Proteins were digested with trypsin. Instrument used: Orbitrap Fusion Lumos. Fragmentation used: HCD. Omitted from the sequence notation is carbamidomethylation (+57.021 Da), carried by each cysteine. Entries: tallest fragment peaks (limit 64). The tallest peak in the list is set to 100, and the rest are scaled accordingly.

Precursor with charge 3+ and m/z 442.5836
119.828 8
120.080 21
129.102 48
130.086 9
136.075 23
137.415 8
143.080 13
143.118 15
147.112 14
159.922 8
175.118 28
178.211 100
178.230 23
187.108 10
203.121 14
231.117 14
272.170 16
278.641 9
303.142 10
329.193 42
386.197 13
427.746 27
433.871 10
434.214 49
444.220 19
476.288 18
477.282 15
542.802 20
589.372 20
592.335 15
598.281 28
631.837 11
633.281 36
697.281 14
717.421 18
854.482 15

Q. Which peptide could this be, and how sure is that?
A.
1. AAVMVHQLSK[+114.0429]K [very high, 99%]

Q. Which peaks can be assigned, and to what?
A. y1-H2O = 129.102, y1-NH3 = 130.086, b2 = 143.080, y1 = 147.112, y6++ = 427.746, y3 = 476.288, y7++ = 477.282, y8++ = 542.802, y4 = 589.372, y9++ = 592.335, y5 = 717.421, y6 = 854.482

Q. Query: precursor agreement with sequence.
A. Expected m/z 442.5835; deviation +0.3 ppm.

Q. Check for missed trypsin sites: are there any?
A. Missed sites: 0.

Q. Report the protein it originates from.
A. Catenin beta-1 (CTNNB1, P35222), residues 171 to 181.

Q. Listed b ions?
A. b2.